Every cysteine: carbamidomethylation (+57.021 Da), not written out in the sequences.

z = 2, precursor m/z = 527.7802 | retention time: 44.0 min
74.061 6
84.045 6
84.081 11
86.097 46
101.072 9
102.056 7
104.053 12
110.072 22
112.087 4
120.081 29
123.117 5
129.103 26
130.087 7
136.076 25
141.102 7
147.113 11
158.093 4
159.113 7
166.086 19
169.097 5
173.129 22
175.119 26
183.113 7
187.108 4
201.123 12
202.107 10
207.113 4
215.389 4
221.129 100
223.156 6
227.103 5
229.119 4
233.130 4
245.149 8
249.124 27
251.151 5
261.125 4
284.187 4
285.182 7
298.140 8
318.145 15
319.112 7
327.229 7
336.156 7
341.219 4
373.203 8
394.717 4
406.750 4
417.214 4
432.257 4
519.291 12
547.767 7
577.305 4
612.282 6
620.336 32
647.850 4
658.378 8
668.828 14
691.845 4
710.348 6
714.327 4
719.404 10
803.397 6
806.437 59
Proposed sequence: TFSVTSSGIR (99%)
Modified residues: none
Elemental formula: C45H75N13O16
Calculated mass: 1053.5455 Da
Error: +0.4 ppm
Matched intensity: 57%
Cleavages seen: 6 of 9
Protein match: peptidylprolyl isomerase (Esi_0058_0100, D7G4V1)
Location: 134-143
Observed mass: 1053.546 Da
Order taken from the database: T1-F2, S7-I9
Peak identities: {"74.06": "a(1)", "86.10": "imm. L/I", "112.09": "imm. R-17", "120.08": "imm. F", "158.09": "y(1)-17", "159.11": "internal SV-28", "169.10": "internal SV-18", "173.13": "internal VT-28", "175.12": "y(1)", "183.11": "internal VT-18", "187.11": "internal SV", "201.12": "internal VT", "221.13": "a(2)", "249.12": "b(2)", "318.15": "b(3)-18", "336.16": "b(3)", "394.72": "y(8)-18^2", "417.21": "b(4)-18", "432.26": "y(4)", "519.29": "y(5)", "620.34": "y(6)", "719.40": "y(7)", "806.44": "y(8)"}

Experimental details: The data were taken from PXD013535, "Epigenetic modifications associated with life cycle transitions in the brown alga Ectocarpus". This one is from Ectocarpus siliculosus. Sample conditions: strain: Ec32; material: histones from isolated nuclei; extract: acid-extracted histones, SDS-PAGE gel band, protease digest. Peptides were generated by digestion with trypsin. Peptides were fragmented with HCD and the spectra were recorded on Q Exactive HF-X.